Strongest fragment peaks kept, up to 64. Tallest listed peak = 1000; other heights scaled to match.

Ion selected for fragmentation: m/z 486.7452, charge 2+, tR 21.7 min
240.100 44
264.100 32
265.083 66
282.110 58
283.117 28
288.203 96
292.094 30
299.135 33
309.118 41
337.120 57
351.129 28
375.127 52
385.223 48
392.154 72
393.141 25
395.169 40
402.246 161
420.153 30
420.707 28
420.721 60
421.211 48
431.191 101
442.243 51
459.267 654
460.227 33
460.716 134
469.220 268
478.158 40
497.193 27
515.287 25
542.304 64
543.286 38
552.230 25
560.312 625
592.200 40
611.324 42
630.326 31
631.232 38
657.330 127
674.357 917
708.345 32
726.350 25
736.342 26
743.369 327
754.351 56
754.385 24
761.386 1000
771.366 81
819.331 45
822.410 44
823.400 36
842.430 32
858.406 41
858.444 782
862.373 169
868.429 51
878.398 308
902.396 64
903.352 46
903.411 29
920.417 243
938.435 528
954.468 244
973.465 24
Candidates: {"NPSNTGNLR": "high, 85%", "NPSNTGNIR": "very low, 15%"}
The sequence fits with Ile and with Leu.
Modifications: none | Formula: C38H65N15O15 | Theoretical neutral mass: 971.4785 Da | Precursor error: -2.7 ppm | Share of listed intensity explained: 60% | Order not shown by the fragments: L8-R9
Annotation, taking the likeliest candidate:
282.110,b3-NH3
288.203,y2
299.135,b3
385.223,y3-NH3
395.169,b4-H2O
402.246,y3
420.721,y8-H2O²⁺
421.211,y8-NH3²⁺
442.243,y4-NH3
459.267,y4
497.193,b5-NH3
542.304,y5-H2O
543.286,y5-NH3
560.312,y5
657.330,y6-NH3
674.357,y6
743.369,y7-H2O
761.386,y7
858.444,y8

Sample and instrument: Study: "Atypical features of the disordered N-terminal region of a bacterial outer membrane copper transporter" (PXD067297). Derived from Caulobacter vibrioides NA1000. Recorded for this sample: strain: NA1000; medium: PYE. The proteins had been digested by trypsin. Which instrument? timsTOF Pro.